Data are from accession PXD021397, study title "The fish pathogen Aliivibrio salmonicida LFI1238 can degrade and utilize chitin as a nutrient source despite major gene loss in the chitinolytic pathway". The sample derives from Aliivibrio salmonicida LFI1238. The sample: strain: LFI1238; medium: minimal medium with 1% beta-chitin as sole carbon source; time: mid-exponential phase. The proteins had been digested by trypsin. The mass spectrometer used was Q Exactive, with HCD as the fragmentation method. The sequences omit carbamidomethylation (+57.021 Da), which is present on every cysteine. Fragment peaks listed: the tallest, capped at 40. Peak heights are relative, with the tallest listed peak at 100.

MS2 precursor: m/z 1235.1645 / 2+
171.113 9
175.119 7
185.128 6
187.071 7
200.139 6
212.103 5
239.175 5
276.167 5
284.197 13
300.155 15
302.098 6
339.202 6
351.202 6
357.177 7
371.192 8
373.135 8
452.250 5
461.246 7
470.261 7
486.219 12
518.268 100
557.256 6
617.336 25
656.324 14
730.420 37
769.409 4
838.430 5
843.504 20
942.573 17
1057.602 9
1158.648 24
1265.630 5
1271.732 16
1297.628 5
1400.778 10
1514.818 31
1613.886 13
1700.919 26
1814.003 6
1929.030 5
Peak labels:
b2	171.113
y1	175.119
internal AL	185.128
internal AD	187.071
y2	276.167
b3	284.197
internal LAD	300.155
internal DAD	302.098
internal NEI	357.177
internal ALAD	371.192
internal ADAD	373.135
b5-H2O	452.250
y4	461.246
b5	470.261
y5	518.268
y6	617.336
b7	656.324
y7	730.420
b8	769.409
b9-H2O	838.430
y8	843.504
y9	942.573
y10	1057.602
y11	1158.648
y12	1271.732
y13	1400.778
y14	1514.818
y15	1613.886
y16	1700.919
y17	1814.003
y18	1929.030
Ranked matches:
1. VALADADLSVNEITDVILVGGQTR: secure
Elemental formula: C106H181N29O38 | Theoretical neutral mass: 2468.3122 Da | Share of listed intensity explained: 89% | Backbone bonds with an ion: 20 of 23 | From protein: Chaperone protein DnaK (dnaK, B6EKA1) | Protein positions: 321-344 | Species: Aliivibrio salmonicida | Observed mass: 2468.314 Da